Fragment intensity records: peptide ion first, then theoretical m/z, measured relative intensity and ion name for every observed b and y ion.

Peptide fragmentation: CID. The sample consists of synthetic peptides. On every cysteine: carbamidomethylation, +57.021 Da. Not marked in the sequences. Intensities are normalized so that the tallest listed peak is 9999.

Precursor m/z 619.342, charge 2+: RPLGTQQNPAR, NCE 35
1081.575 , 9999 y10
895.474 , 8505 b8
1063.564 , 7319 b10
541.291 , 3540 y10++
871.438 , 3444 y8
532.286 , 2253 b10++
343.209 , 2125 y3
984.522 , 2079 y9
781.432 , 1872 b7
653.373 , 1369 b6
448.241 , 1321 b8++
457.252 , 1116 y4
525.314 , 1030 b5
713.369 , 1005 y6
496.767 , 967 b9++
254.161 , 843 b2
175.119 , 777 y1
585.310 , 773 y5
327.190 , 648 b6++
367.245 , 473 b3
814.417 , 403 y7
424.267 , 276 b4
391.219 , 249 b7++
246.156 , 220 y2
992.527 , 108 b9
436.223 , 66 y8++

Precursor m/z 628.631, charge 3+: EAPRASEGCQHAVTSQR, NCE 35
590.326 , 9999 y5
661.363 , 9838 y6
612.265 , 6113 b11++
612.310 , 6113 b6
647.783 , 6030 b12++
491.257 , 4414 y4
572.270 , 3921 y10++
798.374 , 3816 b8
798.422 , 3816 y7
697.318 , 3034 b13++
1086.463 , 2905 b10
1086.511 , 2905 y9
399.691 , 2418 b8++
399.714 , 2418 y7++
741.353 , 2097 b7
842.403 , 1389 y15++
390.210 , 1266 y3
958.405 , 1114 b9
855.387 , 770 b16++
715.826 , 691 y13++
543.735 , 611 b10++
543.759 , 611 y9++
454.241 , 599 b4
747.841 , 438 b14++
680.307 , 437 y12++
791.357 , 415 b15++
926.480 , 370 y8
525.278 , 332 b5
479.706 , 286 b9++
793.876 , 281 y14++
877.921 , 117 y16++
303.178 , 116 y2
371.180 , 101 b7++
201.087 , 85 b2
636.791 , 81 y11++
1223.522 , 56 b11
1143.532 , 29 y10
263.143 , 28 b5++
298.140 , 17 b3
1359.607 , 12 y12
1393.628 , 11 b13
1294.559 , 8 b12
175.119 , 5 y1
246.132 , 5 y4++
331.185 , 3 y6++

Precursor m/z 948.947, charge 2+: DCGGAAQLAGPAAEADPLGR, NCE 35
1053.532 , 9999 y11
1124.569 , 5707 y12
844.362 , 4743 b9
996.511 , 4152 y10
1237.654 , 2973 y13
442.277 , 2751 y4
773.325 , 2293 b8
757.384 , 2118 y7
901.383 , 2099 b10
1455.617 , 1634 b16
828.421 , 1531 y8
1365.712 , 1188 y14
1140.510 , 1095 b13
628.341 , 939 y6
1436.749 , 867 y15
1340.590 , 837 b15
811.418 , 780 y18++
660.241 , 776 b7
557.304 , 748 y5
1269.553 , 741 b14
532.182 , 737 b6
1069.473 , 703 b12
891.434 , 440 y19++
461.145 , 395 b5
899.458 , 349 y9
1665.754 , 286 b18
1722.775 , 285 b19
998.436 , 278 b11
754.397 , 267 y16++
683.360 , 235 y14++
782.908 , 219 y17++
718.878 , 175 y15++
1507.786 , 129 y16
619.330 , 110 y13++
1621.829 , 104 y18
527.270 , 84 y11++
345.224 , 84 y3
1564.808 , 80 y17
390.108 , 71 b4
333.086 , 40 b3
1552.670 , 32 b17
276.065 , 31 b2